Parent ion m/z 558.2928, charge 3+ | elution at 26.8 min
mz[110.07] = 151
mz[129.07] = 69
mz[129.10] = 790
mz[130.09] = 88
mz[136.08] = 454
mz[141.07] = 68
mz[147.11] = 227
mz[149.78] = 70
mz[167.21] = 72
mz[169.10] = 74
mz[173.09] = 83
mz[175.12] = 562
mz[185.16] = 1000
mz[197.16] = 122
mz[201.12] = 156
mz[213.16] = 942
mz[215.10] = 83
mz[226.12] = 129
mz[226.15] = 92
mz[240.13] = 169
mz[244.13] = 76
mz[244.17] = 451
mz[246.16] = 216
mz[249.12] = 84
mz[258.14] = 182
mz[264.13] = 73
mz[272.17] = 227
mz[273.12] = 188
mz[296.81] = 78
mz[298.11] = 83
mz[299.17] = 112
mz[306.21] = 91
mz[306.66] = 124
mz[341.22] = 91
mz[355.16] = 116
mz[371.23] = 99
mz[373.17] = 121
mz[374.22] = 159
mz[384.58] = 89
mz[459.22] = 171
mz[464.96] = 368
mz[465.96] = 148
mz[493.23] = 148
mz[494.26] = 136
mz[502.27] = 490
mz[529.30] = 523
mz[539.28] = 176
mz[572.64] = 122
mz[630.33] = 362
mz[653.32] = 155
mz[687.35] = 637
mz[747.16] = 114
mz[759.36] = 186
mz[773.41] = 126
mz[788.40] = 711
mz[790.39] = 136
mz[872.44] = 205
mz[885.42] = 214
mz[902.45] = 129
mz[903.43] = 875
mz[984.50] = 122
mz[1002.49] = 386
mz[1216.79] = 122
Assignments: y1 = 175.12 | y2 = 246.16 | y3 = 374.22 | y4 = 502.27 | y5 = 630.33 | y6 = 687.35 | y7 = 788.40 | y8 = 903.43 | y9 = 1002.49 | b2 = 213.16 | y8-H2O = 885.42 | y9-NH3(2+) = 493.23 | a2 = 185.16 | int VD = 215.10 | int SGQ = 273.12 | int VDTG = 373.17
Ranking:
1) VLVSSGQVDTGQQQAR - 99%
Formula: C68H117N23O26; Precursor mass error: +1.5 ppm; Cleavages seen: 10 of 15; Taxon: Homo sapiens; Observed mass: 1671.857 Da; Residues the ladder does not order: V1-L2, V3-Q7

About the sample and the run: Material from Homo sapiens was analysed. Protein cleavage by trypsin. For these spectra the fragmentation method was HCD.